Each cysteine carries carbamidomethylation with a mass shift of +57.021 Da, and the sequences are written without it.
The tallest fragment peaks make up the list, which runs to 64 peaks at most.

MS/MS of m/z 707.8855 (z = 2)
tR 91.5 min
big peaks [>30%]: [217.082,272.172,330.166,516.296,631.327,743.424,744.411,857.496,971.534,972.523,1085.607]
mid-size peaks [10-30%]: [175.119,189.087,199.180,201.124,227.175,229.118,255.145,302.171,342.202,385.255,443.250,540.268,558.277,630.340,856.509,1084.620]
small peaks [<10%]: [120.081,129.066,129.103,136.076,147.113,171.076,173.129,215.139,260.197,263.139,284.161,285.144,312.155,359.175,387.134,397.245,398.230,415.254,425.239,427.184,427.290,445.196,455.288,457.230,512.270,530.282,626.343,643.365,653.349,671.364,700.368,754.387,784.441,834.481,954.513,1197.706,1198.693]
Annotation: 175.12 y1, 189.09 a2, 199.18 int. LL-CO, 201.12 int. DL-CO, 217.08 b2, 227.18 int. LL, 229.12 int. DL, 255.15 y2-NH3, 272.17 y2, 302.17 a3, 312.16 b3-H2O, 330.17 b3, 342.20 int. DLL, 385.26 y3, 415.25 a4, 425.24 b4-H2O, 443.25 b4, 455.29 int. LLDI, 457.23 int. DLLD, 516.30 y4, 530.28 a5, 540.27 b5-H2O, 558.28 b5, 631.33 y5, 643.37 a6, 653.35 b6-H2O, 671.36 b6, 744.41 y6, 784.44 b7, 857.50 y7, 954.51 y8-H2O, 972.52 y8, 1085.61 y9, 1198.69 y10
Call: TDLLDILN[Deamidated]MIPR (strong, 90%); or TDLLDILNMIPR isolated at M+1 (very weak, 5%)
The extra dalton could be deamidation or an isotope peak.
Modifications: deamidation on N8
Chemical formula: C62H107N15O20S
Calculated mass: 1413.7538 Da
Explained intensity: 75%
Protein: Uncharacterized protein (PSYICH_LOCUS13462, A0A9P0GL72)
Residues: 42-53
Residues the ladder does not order: T1-D2

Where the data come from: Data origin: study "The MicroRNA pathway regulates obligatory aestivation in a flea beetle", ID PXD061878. The material is from Psylliodes chrysocephalus. The study asks whether the microRNA pathway regulates obligatory summer dormancy (aestivation) in the cabbage stem flea beetle. Female adults fed dsRNA against Dicer-1 and Drosha, or control dsRNA against GFP, were sampled before aestivation (5 days) and during aestivation (15 days), with controls also at 30 days. Whole-body proteomes were compared by label-free quantification. Experimental condition: material: whole body, adult females (pool of 4). The protein sample was treated with trypsin for digestion. The mass spectrometer used was Q Exactive, with HCD as the fragmentation method.